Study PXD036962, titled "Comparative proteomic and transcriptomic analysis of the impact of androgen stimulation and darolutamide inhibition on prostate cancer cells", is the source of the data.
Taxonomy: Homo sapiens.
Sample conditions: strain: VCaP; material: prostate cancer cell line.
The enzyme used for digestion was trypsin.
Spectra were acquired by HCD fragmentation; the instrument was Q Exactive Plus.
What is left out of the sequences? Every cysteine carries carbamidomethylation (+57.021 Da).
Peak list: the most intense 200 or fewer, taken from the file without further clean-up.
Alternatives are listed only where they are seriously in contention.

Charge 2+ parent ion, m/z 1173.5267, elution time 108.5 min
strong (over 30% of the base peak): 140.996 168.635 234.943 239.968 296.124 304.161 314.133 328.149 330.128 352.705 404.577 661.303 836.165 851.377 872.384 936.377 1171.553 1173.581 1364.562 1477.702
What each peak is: y2 +ER (304.16), y6 (661.30), y8 +QM[+15.9949] (936.38), y11 +EWL (1364.56), y12 +L (1477.70), b3 +[+42.0106]-ADV (328.15), y8-CH4SO (872.38), y10-CH4SO (1171.55), b8-H2O (851.38), internal PDT-H2O (296.12), internal PDT (314.13), internal DVD (330.13)
Interpretation: [+42.0106]-ADVDPDTLLEWLQM[+15.9949]GQGDER
Assignment confidence: fairly confident
PTMs: acetylation on the N-terminus and oxidation on M14
Theoretical neutral mass: 2345.0482 Da
Error: -4.0 ppm
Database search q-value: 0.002
Protein: E3 ubiquitin-protein ligase HECTD1 (HECTD1, Q9ULT8)
Location: 2-21
Precursor neutral mass: 2345.039 Da
Stretches of unproven order: A1-V3, D4-L8, E10-L12, Q13-M14, G15-D18, E19-R20